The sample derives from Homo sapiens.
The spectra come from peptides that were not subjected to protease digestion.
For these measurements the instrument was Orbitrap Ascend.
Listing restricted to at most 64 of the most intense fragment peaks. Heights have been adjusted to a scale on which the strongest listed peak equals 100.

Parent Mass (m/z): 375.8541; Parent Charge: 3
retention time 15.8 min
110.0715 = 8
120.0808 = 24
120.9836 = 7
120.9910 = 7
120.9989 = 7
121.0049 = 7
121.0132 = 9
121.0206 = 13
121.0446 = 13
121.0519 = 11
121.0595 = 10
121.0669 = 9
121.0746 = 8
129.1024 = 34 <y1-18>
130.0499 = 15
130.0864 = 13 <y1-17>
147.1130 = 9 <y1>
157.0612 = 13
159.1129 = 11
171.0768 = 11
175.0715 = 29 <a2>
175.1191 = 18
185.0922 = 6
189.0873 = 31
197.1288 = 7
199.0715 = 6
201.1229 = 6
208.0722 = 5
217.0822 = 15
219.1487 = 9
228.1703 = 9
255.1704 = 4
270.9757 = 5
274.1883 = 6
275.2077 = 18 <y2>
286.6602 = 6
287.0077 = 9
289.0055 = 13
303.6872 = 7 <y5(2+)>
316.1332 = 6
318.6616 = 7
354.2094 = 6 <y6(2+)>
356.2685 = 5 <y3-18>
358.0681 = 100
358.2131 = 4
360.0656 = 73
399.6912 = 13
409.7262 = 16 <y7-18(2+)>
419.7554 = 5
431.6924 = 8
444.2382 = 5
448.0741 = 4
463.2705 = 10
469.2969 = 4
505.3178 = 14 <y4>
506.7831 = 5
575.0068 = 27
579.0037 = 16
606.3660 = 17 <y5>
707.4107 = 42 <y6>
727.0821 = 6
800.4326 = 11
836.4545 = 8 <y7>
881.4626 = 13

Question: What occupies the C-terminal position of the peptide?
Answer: That is lysine (K).

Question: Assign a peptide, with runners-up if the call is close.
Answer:
1. DSSETTMVKK, probability 99%

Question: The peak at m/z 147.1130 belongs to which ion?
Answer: m/z 147.1130 = y1; the last residue (K), charge 1+.

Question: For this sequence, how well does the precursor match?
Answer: A theoretical m/z of 375.8534 puts the error at +1.9 ppm.